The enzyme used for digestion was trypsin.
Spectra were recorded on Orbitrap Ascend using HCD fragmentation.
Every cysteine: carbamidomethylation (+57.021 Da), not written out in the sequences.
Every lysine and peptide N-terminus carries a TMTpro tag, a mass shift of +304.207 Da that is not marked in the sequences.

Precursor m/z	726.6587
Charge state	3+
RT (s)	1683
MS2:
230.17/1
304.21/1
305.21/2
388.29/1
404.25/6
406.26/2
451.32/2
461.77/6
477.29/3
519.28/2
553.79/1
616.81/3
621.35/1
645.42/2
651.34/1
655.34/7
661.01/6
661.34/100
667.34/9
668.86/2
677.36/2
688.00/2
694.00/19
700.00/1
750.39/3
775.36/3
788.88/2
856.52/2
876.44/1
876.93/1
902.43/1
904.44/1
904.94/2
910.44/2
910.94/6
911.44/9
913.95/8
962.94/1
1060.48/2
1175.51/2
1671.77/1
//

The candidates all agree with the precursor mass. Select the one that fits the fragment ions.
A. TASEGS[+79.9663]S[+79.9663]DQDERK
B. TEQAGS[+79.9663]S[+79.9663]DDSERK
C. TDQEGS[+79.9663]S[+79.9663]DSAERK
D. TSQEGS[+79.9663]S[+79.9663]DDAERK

The answer is TSQEGS[+79.9663]S[+79.9663]DDAERK, option D.

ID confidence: firm, 99%
Fragment annotation: y2++ at 304.21 | tag ion at 305.21 | y4++ at 404.25 | b1 at 406.26 | y1 at 451.32 | y5++ at 461.77 | y6++ at 519.28 | y7-H3PO4++ at 553.79 | b3 at 621.35 | precursor-H3PO4+++ at 694.00 | b4 at 750.39 | b6-H3PO4 at 876.44